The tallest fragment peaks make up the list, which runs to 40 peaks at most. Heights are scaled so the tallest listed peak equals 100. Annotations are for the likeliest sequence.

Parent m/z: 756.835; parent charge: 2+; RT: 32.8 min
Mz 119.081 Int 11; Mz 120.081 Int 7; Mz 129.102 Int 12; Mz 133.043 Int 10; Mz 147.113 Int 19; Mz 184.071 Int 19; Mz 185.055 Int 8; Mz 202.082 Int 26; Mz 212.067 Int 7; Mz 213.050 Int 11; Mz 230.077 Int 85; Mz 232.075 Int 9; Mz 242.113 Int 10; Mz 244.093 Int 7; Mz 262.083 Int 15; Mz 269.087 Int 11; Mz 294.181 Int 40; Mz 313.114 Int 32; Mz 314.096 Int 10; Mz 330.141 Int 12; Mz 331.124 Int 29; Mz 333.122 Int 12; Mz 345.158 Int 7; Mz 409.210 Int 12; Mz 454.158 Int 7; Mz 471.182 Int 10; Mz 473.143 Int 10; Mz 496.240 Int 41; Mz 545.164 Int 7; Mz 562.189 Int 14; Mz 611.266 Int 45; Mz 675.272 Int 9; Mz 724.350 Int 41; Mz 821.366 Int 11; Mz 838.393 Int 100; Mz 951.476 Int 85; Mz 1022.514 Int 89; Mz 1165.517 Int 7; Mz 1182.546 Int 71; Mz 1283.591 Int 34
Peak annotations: y1+ +K (147.113); y2+ +F (294.181); y3+ +D (409.210); y4+ +S (496.240); y5+ +D (611.266); y6+ +L (724.350); y7+ +N (838.393); y8+ +L (951.476); y9+ +A (1022.514); y10+ +C(cam) (1182.546); y11+ +T (1283.591); b2+ +ND (230.077); b3+ +T (331.124); b5+ +C(cam)A (562.189); b6+ +L (675.272); y1-H2O+ (129.102); y7-NH3+ (821.366); y10-NH3+ (1165.517); b2-H2O+ (212.067); b2-NH3+ (213.050); b3-H2O+ (313.114); b3-NH3+ (314.096); b4-H2O+ (473.143); b5-NH3+ (545.164); a2+ (202.082); internal-C(cam)A (232.075); internal-TC(cam) (262.083); internal-TC(cam)A (333.122); internal-C(cam)AL (345.158); immonium F (120.081); immonium C(cam) (133.043)
Match: NDTC(cam)ALNLDSDFK 99%
Modified residues: carbamidomethylation on C4
Formula: C62H97N17O25S
Theoretical neutral mass: 1511.6562 Da
Bonds covered: 11 of 12
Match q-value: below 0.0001
Taxon: Nezara viridula
Precursor neutral mass: 1511.655 Da

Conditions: The sample was prepared from Nezara viridula. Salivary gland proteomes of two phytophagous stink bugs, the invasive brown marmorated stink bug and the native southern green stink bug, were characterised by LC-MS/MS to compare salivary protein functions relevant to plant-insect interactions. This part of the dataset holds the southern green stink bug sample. Conditions of this sample: material: salivary glands; sex and stage: mature female; extract: soluble protein extract, trypsin digest. The protease here was trypsin. Spectra from Q Exactive Plus.